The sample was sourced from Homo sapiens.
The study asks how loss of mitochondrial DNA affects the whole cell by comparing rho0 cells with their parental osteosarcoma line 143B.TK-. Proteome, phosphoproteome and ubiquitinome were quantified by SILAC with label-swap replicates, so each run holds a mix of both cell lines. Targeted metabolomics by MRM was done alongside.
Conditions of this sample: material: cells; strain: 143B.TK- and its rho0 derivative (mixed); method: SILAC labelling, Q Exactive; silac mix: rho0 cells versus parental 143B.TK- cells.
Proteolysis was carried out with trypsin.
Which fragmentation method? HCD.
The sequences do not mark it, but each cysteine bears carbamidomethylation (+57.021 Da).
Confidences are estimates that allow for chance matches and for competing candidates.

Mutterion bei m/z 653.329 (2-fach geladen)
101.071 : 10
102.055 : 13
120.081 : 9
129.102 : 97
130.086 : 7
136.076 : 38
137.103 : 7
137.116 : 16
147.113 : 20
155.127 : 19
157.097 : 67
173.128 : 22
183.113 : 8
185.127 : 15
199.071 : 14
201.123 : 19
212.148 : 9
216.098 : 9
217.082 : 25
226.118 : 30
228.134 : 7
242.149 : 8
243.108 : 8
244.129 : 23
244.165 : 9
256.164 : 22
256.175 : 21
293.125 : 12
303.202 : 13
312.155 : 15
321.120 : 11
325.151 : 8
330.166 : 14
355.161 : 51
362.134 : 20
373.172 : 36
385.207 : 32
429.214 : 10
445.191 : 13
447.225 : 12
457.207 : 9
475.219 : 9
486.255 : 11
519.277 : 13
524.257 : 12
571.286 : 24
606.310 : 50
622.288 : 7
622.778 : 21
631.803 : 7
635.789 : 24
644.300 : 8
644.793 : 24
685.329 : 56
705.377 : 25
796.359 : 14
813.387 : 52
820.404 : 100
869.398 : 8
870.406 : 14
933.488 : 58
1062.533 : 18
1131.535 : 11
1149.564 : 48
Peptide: [Carbamyl]-LSEIDVSSEGVK
Confidence in the match: 0.99
Lower-ranked matches: nothing close
PTMs: carbamylation on the N-terminus | Theoretical neutral mass: 1304.6460 Da | Explained intensity: 54% | Bonds covered: 9 of 11 | Species: Homo sapiens | Precursor neutral mass: 1304.643 Da
Interpreted peaks: y1 = 147.113 | y3 = 303.202 | y5 = 519.277 | y6 = 606.310 | y7 = 705.377 | y8 = 820.404 | y9 = 933.488 | y10 = 1062.533 | y11 = 1149.564 | b1 = 157.097 | b2 = 244.129 | b3 = 373.172 | b4 = 486.255 | y1-NH3 = 130.086 | b2-H2O = 226.118 | b3-H2O = 355.161 | a1 = 129.102 | int SE-H2O = 199.071 | int SE = 217.082 | int SEI-H2O = 312.155 | int SEI = 330.166 | int SEID = 445.191 | immonium E = 102.055